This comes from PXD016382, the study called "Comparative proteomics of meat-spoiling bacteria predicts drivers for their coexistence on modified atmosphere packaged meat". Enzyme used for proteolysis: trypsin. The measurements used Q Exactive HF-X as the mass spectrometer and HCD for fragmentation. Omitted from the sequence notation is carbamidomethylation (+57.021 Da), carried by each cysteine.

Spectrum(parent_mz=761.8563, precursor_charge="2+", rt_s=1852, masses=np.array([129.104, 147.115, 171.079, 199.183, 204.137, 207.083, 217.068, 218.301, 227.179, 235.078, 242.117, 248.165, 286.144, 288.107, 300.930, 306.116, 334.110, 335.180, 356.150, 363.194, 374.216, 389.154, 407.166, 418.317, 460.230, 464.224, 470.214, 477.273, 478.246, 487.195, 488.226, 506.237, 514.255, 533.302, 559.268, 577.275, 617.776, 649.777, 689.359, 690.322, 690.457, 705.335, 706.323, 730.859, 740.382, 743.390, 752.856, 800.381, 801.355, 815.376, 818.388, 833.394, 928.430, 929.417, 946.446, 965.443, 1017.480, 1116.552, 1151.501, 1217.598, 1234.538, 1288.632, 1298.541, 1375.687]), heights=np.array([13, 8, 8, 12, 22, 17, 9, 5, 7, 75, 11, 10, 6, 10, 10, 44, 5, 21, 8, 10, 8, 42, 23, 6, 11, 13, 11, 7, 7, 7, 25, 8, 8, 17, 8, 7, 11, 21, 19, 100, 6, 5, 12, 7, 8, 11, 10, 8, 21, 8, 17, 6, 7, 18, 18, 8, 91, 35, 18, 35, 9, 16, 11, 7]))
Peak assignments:
147.115 → y1 +K
204.137 → y2 +G
335.180 → y3 +M
464.224 → y4 +E
690.322 → y6 +PE
818.388 → y7 +Q
946.446 → y8 +Q
1017.480 → y9 +A
1116.552 → y10 +V
1217.598 → y11 +T
1288.632 → y12 +A
235.078 → b2 +M(+15.99)S
306.116 → b3 +A
407.166 → b4 +T
506.237 → b5 +V
577.275 → b6 +A
705.335 → b7 +Q
833.394 → b8 +Q
129.104 → y1-H2O
801.355 → y7-NH3
928.430 → y8-H2O
929.417 → y8-NH3
171.079 → b2-CH4SO
217.068 → b2-H2O
242.117 → b3-CH4SO
288.107 → b3-H2O
389.154 → b4-H2O
488.226 → b5-H2O
559.268 → b6-H2O
815.376 → b8-H2O
207.083 → a2
752.856 → precursor-H2O^2
356.150 → int PEE
487.195 → int PEEM
Peptide call: M(+15.99)SATVAQQPEEMGK [0.99]
PTMs: oxidation on M1; Elemental formula: C61H103N17O24S2; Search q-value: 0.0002; Protein match: D-ribose ABC transporter substrate-binding protein (RAK27_09695, A0AAW9K6B9); Location: 254-267; Protein's organism: Carnobacterium maltaromaticum; Precursor neutral mass: 1521.698 Da; Residues whose order the peaks leave open: M1-S2, P9-E10